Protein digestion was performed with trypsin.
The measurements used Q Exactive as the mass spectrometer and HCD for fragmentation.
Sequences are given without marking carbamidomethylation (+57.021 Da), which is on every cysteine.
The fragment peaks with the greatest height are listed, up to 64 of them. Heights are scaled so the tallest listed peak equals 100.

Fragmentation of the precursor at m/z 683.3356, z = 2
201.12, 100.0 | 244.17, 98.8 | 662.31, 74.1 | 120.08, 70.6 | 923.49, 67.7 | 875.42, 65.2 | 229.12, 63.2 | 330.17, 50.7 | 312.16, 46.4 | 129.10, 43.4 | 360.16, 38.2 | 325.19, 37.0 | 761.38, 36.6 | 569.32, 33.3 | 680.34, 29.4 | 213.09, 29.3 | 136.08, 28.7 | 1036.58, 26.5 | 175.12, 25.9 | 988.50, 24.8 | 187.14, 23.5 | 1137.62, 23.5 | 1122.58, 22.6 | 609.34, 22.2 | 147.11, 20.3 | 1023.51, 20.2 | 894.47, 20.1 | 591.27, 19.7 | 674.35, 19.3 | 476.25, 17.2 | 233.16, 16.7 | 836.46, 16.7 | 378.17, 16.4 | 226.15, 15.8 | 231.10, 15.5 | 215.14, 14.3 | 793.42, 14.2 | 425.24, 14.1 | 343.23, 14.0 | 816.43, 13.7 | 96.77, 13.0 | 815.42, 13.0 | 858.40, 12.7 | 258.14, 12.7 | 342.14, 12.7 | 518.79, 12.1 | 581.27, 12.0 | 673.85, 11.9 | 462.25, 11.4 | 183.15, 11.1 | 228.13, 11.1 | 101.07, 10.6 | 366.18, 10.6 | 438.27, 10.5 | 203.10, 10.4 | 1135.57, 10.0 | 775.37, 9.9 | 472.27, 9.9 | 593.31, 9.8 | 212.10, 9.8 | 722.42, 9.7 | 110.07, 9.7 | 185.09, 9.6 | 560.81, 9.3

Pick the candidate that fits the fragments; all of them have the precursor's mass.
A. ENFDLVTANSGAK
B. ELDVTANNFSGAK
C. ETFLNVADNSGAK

Selected: C, ETFLNVADNSGAK. b and y ions that find a matching peak: 3 for A, 2 for B and 10 for C.

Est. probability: 0.99
Assignments:
120.08,imm. F
129.10,y1-H2O
147.11,y1
201.12,y2-NH3
203.10,a2
213.09,b2-H2O
231.10,b2
258.14,y3-NH3
360.16,b3-H2O
378.17,b3
476.25,y5
591.27,y6
662.31,y7
761.38,y8
858.40,y9-NH3
875.42,y9
988.50,y10
1135.57,y11